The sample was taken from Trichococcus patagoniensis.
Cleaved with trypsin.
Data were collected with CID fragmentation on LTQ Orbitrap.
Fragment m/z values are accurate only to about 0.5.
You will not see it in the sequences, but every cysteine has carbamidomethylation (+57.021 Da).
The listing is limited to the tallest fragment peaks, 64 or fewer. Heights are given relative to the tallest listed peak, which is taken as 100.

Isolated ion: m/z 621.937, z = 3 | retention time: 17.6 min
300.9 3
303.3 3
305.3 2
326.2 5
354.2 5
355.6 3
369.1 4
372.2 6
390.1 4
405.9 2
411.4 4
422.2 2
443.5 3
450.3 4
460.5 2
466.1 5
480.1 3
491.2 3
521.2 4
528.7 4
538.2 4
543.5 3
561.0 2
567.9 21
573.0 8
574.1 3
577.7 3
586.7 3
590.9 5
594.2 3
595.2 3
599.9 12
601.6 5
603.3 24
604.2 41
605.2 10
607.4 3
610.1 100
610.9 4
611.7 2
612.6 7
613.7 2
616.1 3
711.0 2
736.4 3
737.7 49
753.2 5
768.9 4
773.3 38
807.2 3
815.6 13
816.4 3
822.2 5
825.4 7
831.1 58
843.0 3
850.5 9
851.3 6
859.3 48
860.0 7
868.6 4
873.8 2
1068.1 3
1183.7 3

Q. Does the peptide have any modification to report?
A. No, none.

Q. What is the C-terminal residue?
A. Glutamine (Q)

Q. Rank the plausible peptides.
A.
* GSACEIHEGTRFEADGQ (98%)

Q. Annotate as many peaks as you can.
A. 372.2 = y4-H2O; 390.1 = y4; 567.9 = y15-H2O(3+) or b16-NH3(3+); 599.9 = b11(2+); 603.3 = y16(3+); 737.7 = b13(2+); 773.3 = b14(2+); 831.1 = b15(2+); 850.5 = b16-H2O(2+); 859.3 = b16(2+)

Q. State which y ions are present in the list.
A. y4 and y16.

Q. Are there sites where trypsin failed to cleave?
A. Yes: after R11 (1 in all).